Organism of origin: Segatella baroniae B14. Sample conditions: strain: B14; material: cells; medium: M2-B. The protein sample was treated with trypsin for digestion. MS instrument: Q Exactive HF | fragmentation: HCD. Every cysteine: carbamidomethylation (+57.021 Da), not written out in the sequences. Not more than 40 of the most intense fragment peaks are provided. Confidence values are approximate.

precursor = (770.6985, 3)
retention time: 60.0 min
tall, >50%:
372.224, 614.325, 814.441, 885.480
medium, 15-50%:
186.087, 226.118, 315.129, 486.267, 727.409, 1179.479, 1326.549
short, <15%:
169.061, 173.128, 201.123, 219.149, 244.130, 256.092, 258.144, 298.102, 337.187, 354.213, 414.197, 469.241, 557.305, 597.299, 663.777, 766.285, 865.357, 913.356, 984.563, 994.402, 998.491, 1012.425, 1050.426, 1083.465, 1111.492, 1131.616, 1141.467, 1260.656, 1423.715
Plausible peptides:
  NAEVDDDKYEFVASLGANPQK, 0.99
PTMs: none; Formula: C100H152N26O37; Calculated monoisotopic mass: 2309.0812 Da; Intensity explained: 86%; Backbone bonds with an ion: 14 of 20; Species: Segatella baroniae
Annotation:
169.06 b2-NH3
173.13 int(SL-CO)
186.09 b2
201.12 int(SL)
226.12 int(PQ)
244.13 int(DK)
258.14 y2-NH3
298.10 b3-NH3
315.13 b3
354.21 y3-H2O
372.22 y3
414.20 b4
469.24 y4-NH3
486.27 y4
557.31 y5
597.30 y6-NH3
614.33 y6
663.78 b11^2
727.41 y7
814.44 y8
885.48 y9
998.49 y18^2
1131.62 y11
1179.48 b10
1260.66 y12
1326.55 b11
1423.72 y13